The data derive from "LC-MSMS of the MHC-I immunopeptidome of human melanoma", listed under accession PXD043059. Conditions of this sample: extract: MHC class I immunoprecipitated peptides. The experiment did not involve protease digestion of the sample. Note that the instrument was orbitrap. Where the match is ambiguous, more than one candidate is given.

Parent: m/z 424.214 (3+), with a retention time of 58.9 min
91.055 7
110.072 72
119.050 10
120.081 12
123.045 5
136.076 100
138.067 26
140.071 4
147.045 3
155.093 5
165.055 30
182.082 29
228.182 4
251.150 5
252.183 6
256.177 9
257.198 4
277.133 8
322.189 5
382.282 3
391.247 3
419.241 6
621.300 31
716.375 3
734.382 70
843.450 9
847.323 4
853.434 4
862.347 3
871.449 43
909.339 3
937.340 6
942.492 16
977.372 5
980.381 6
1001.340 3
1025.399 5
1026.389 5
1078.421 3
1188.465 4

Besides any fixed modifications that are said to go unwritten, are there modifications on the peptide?
No, none.

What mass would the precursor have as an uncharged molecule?
Neutral mass: 1269.620 Da; formula: (m/z − 1.00728) × 3.

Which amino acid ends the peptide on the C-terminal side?
Tyrosine, Y.

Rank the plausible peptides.
RVYSDLHAFY
Estimated confidence: 99%

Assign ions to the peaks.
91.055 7 ?
110.072 72 immonium H
119.050 10 ?
120.081 12 immonium F
123.045 5 ?
136.076 100 immonium Y
138.067 26 ?
140.071 4 ?
147.045 3 ?
155.093 5 ?
165.055 30 ?
182.082 29 y1
228.182 4 a2
251.150 5 int(LH)
252.183 6 ?
256.177 9 b2
257.198 4 ?
277.133 8 ?
322.189 5 int(LHA)
382.282 3 ?
391.247 3 a3
419.241 6 b3
621.300 31 b5
716.375 3 b6-H2O
734.382 70 b6
843.450 9 a7
847.323 4 ?
853.434 4 b7-H2O
862.347 3 ?
871.449 43 b7
909.339 3 ?
937.340 6 ?
942.492 16 ?
977.372 5 ?
980.381 6 ?
1001.340 3 ?
1025.399 5 ?
1026.389 5 ?
1078.421 3 ?
1188.465 4 ?

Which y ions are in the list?
y1.

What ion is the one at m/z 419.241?
The signal at m/z 419.241 is annotated b3: the first 3 residues (RVY), charge 1+.

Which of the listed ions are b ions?
b2, b3, b5, b6 and b7.

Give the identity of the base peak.
m/z 136.076 = immonium Y; the immonium ion of tyrosine.